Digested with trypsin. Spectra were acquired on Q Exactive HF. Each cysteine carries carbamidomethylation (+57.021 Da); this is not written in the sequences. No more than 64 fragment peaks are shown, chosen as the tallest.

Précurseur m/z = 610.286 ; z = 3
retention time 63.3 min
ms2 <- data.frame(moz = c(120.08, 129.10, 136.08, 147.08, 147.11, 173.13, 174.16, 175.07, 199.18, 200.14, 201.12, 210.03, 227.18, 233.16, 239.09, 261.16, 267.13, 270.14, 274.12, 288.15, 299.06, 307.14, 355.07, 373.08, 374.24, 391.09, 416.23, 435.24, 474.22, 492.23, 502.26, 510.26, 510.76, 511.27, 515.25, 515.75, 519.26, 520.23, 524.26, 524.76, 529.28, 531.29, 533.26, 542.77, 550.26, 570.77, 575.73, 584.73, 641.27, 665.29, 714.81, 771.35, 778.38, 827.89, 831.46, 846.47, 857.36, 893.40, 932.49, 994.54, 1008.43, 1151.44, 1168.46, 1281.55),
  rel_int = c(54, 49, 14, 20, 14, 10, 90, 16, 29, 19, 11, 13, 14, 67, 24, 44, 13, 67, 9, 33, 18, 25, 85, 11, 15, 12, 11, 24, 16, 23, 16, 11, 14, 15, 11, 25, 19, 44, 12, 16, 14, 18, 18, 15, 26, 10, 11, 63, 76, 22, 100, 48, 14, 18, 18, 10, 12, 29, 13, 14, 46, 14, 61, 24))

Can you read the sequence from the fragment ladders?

Charge 3+ and m/z 610.286 put the neutral mass of the precursor at 1827.836 Da.

y series, C-terminal residue first, counted from water plus a proton (19.018):
y1 147.11: +128.09 = K
y2 307.14: +160.03 = C(+57.02)
y3 435.24: +128.10 = K
y4 550.26: +115.02 = D
y5 665.29: +115.03 = D
y6 778.38: +113.09 = L/I
y7 893.40: +115.02 = D
y8 1008.43: +115.03 = D
y9 1168.46: +160.03 = C(+57.02)
y10 1281.55: +113.09 = L/I
Whole peptide (MH+) minus the last y ion: 547.29 = unidentified residues

b ladder, read from the N-terminal end, beginning with a proton (1.007):
b2 175.07: +174.06 = tentatively S + S
b3 288.15: +113.08 = L/I

From b 288.15, y 1281.55 and the neutral mass: 260.15 = tentatively F + L/I, order unknown

From these steps alone: <gap 174.06>L<gap 260.15>LCDDLDDKCK. I and L are not distinguished.

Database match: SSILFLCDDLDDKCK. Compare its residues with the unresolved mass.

Gap 174.06 -> SS (174.064)
Gap 260.15 -> LF (260.152)
Its calculated mass is 1827.838 Da, and the precursor gives 1827.836.

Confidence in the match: 99%
Peak labels: imm. F = 120.08, y1-H2O+ = 129.10, a2+ = 147.08, y1+ = 147.11, internal SI-CO = 173.13, b2+ = 175.07, internal IL-CO = 199.18, internal SI = 201.12, internal IL = 227.18, internal LF-CO = 233.16, internal LF = 261.16, b3-H2O+ = 270.14, internal LC = 274.12, b3+ = 288.15, y2+ = 307.14, internal ILF = 374.24, internal CDD = 391.09, y3+ = 435.24, y4+ = 550.26, y9-H2O++ = 575.73, y9++ = 584.73, y10++ = 641.27, y5+ = 665.29, y11++ = 714.81, y12++ = 771.35, y6+ = 778.38, y13++ = 827.89, y7+ = 893.40, y8+ = 1008.43, y9+ = 1168.46, y10+ = 1281.55